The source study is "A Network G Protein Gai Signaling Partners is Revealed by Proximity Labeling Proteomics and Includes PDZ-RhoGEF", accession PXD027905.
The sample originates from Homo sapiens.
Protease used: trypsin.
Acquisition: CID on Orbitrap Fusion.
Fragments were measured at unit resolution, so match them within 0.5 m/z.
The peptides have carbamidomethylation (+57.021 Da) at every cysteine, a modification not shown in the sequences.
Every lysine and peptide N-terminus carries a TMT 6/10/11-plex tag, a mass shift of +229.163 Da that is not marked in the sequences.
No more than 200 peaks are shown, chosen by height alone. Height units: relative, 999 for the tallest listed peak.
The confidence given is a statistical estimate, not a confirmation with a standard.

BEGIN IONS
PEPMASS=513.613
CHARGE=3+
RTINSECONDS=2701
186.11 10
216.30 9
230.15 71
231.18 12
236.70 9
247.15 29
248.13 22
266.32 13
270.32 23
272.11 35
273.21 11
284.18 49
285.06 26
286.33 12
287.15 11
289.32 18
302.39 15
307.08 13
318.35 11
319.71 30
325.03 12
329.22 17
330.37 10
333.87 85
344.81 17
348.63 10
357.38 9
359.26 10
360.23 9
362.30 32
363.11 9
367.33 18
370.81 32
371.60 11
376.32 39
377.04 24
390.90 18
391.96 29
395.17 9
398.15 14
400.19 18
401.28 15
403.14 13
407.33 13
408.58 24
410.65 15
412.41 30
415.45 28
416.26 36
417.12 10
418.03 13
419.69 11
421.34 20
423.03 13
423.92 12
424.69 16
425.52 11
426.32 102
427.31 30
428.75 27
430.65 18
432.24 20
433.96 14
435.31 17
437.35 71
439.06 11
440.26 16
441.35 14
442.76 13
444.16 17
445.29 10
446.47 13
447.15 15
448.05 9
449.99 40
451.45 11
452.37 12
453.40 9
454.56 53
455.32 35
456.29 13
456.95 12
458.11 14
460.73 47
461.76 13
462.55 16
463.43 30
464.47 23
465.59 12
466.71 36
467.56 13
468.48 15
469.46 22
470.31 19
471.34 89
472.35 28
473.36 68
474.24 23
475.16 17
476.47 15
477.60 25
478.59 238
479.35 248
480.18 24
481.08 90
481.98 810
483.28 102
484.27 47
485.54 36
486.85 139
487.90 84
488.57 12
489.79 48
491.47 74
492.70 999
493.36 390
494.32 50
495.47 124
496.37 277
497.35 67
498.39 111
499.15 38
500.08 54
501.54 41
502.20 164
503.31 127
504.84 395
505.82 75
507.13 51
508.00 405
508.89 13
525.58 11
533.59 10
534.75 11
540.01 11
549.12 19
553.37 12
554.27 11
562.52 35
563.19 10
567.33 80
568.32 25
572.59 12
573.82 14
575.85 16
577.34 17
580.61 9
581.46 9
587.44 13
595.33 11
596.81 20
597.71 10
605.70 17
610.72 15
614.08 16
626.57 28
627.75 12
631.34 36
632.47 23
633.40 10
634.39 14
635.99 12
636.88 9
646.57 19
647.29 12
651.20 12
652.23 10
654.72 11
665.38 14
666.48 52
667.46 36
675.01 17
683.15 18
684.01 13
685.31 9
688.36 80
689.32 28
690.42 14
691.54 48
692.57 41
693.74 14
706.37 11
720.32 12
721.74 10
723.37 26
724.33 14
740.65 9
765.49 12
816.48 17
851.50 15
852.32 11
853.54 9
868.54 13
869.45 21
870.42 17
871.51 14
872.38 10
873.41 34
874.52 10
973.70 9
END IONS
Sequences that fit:
  HSLVGQGQSSGPR, 99%
PTMs: only the fixed ones; Chemical formula: C61[13C]4H108N21[15N]O21; Calculated mass: 1537.8164 Da; Share of listed intensity explained: 13%; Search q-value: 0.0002; Protein: Filaggrin (FLG, P20930)
Labelled peaks:
272.11: y2+
333.87: b4++
416.26: y4+
417.12: y4+ iso1
426.32: b6++ or a2+
486.85: y10++
508.00: precursor-H2O+++
567.33: b3+
568.32: b3+ iso1
631.34: y6+
666.48: b4+
688.36: y7+
689.32: y7+ iso1
723.37: b5+
724.33: b5+ iso1
873.41: y9+
874.52: y9+ iso1